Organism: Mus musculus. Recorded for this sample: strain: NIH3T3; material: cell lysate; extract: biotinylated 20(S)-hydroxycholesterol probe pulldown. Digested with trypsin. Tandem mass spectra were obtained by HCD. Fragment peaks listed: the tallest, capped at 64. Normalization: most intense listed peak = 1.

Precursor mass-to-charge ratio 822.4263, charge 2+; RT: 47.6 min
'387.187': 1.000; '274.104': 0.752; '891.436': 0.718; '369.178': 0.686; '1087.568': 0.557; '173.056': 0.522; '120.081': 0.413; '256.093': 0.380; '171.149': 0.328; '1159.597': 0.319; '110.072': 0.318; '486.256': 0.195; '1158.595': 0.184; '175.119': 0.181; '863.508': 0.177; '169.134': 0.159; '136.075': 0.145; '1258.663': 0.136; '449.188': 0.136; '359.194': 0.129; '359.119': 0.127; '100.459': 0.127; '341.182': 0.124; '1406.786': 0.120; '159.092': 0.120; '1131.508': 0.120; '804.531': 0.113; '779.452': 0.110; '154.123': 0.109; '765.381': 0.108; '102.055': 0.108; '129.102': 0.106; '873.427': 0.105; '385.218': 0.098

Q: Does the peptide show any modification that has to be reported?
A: Yes; carbamylation on the N-terminus.

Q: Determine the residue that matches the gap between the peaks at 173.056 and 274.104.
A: The observed gap, 101.048, agrees with the residue mass of threonine (T), 101.048.

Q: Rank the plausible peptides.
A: (+43.01)-ETIVAPVPFDFTHK
ID confidence: highly likely, 90%

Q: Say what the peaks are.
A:
102.055	immonium E
110.072	immonium H
120.081	immonium F
129.102	y1-H2O
173.056	b1
256.093	b2-H2O
274.104	b2
359.194	a3
369.178	b3-H2O
385.218	y3
387.187	b3
486.256	b4
873.427	y7-H2O
891.436	y7
1158.595	y10

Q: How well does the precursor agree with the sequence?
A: The error is +1.5 ppm, given a calculated m/z of 822.4250.

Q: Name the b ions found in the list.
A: b1, b2, b3 and b4.

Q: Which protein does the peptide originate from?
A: Elongation factor G, mitochondrial (Gfm1, Q8K0D5), residues 527 to 540.